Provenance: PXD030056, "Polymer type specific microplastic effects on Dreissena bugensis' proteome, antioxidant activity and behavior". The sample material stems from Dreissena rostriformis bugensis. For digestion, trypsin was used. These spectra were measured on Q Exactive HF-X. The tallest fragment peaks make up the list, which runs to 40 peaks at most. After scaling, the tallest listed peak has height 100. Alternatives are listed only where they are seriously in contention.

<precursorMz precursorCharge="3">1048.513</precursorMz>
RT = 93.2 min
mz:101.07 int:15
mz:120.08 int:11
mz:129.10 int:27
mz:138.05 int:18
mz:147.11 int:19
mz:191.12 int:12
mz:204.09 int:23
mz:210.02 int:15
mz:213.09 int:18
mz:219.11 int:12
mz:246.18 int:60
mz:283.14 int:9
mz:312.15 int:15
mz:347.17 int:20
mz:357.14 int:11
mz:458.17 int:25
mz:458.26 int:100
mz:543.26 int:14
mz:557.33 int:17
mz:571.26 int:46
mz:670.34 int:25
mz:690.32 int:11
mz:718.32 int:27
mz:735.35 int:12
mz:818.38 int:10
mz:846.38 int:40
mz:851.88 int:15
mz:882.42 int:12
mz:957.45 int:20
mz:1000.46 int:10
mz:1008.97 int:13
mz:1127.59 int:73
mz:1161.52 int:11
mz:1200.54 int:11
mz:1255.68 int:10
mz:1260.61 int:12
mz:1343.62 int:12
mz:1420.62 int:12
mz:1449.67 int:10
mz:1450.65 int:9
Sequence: AFQFTDKHGEVC[+57.0215]PANWKPGSDTIVPDVK - very likely
Formula: C141H211N37O43S
Monoisotopic mass: 3142.5182 Da
Explained intensity: 65%
Backbone bonds with an ion: 12 of 27
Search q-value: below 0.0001
Protein match: Thioredoxin peroxidase (DPMN_083120, A0A9D4BHY5)
Neutral mass: 3142.517 Da
Fragment annotation: {"y1 +K": 147.11, "y2 +V": 246.18, "y4 +PD": 458.26, "y5 +V": 557.33, "y11": 1127.59, "y12 +K": 1255.68, "b2 +AF": 219.11, "b3 +Q": 347.17, "b10": 1161.52, "b11 +V": 1260.61, "b12 +C[+57.0215]": 1420.62, "b15(2+) +PAN": 851.88, "b17(2+) +WK": 1008.97, "b24(2+)": 1343.62, "b26(2+) +PD": 1449.67, "y1-H2O": 129.10, "b8-H2O": 957.45, "b17-NH3(2+)": 1000.46, "a2": 191.12, "int(PD)": 213.09, "int(PAN)": 283.14, "int(VPD)": 312.15, "int(PGSD)": 357.14, "immonium Q": 101.07, "immonium F": 120.08}